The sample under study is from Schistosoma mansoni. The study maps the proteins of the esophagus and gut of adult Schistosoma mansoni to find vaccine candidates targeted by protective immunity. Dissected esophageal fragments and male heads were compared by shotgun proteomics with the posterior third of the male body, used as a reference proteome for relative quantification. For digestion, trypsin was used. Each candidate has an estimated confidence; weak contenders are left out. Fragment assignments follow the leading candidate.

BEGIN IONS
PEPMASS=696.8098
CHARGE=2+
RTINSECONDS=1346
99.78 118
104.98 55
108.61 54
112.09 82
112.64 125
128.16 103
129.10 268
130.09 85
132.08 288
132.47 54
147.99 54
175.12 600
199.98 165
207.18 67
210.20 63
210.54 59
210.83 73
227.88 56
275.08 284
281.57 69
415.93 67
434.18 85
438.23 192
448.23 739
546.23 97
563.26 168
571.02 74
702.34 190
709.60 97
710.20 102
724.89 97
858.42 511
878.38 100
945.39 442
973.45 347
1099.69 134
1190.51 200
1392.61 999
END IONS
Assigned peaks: imm(R-17) = 112.09, y(1) = 175.12, b(2) = 275.08, y(7)^2 = 438.23, y(3) = 448.23, y(4)-17 = 546.23, y(4) = 563.26, y(5)-17 = 702.34, y(7)-17 = 858.42, b(8) = 945.39, y(8)-17 = 973.45, prec = 1392.61
Top candidate: NC[+57.0215]QDGVRDC[+57.0215]IR
Estimated probability: 0.99
PTMs: carbamidomethylation on C2 and carbamidomethylation on C9
Mass error: +1.2 ppm
Bond coverage: 5 of 10
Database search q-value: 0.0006
Protein match: SmKK7 (G4VTQ0)
Position in protein: 50-60
Organism: Schistosoma mansoni
Neutral mass: 1391.605 Da